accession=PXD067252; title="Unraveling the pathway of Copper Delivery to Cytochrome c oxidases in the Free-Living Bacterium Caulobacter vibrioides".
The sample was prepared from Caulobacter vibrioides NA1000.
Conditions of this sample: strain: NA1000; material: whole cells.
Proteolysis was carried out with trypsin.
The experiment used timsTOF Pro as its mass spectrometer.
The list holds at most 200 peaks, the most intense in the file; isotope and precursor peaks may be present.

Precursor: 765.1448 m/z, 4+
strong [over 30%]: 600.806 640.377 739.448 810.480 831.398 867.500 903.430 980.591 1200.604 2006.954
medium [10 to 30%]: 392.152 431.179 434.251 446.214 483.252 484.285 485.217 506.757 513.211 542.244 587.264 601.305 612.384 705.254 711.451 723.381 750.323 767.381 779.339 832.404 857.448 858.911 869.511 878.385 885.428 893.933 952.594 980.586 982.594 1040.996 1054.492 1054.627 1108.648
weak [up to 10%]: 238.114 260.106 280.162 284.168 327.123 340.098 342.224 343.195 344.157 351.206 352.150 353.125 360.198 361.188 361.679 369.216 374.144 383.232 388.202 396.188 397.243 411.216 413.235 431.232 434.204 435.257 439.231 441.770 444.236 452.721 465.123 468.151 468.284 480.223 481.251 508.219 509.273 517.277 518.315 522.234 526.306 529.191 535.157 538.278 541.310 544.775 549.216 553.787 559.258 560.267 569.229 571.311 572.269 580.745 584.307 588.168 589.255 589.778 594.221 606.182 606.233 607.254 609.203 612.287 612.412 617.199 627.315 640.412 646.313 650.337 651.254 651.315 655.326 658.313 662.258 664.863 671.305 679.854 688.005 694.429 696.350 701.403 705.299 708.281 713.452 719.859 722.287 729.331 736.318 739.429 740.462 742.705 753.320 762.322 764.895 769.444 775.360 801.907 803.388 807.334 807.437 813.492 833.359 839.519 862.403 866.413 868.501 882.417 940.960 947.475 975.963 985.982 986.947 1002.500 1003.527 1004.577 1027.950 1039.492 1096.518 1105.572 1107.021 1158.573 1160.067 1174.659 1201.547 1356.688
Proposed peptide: RLVDGVVAGIAGYGNC[Carbamidomethyl]VGVPTVAGETNFHK
How sure: 99%
Mods: carbamidomethylation on C16 | Elemental formula: C134H213N39O41S | Cleavages seen: 20 of 29 | From protein: Phosphoribosylformylglycinamidine synthase subunit PurL (purL, Q9A5F0) | Taxon: Caulobacter vibrioides
Identified fragments: [(284.17, "y2"), (431.23, "y3"), (775.36, "y6"), (903.43, "y8"), (1002.50, "y9"), (1200.60, "y11"), (600.81, "y11 2+"), (650.34, "y12 2+"), (1356.69, "y13"), (893.93, "y17 2+"), (2006.95, "y19"), (1039.49, "y20 2+"), (1160.07, "y23 2+"), (484.29, "b4"), (541.31, "b5"), (640.38, "b6"), (739.45, "b7"), (810.48, "b8"), (867.50, "b9"), (434.25, "b9 2+"), (980.59, "b10"), (526.31, "b11 2+"), (1108.65, "b12"), (664.86, "b14 2+"), (801.91, "b16 2+"), (885.43, "y8-H2O"), (719.86, "y14-NH3 2+"), (612.38, "a6"), (711.45, "a7"), (952.59, "a10"), (260.11, "internal C[Carbamidomethyl]V"), (397.24, "internal VPTV"), (601.31, "y11 2+ M+1"), (868.50, "b9 M+1")]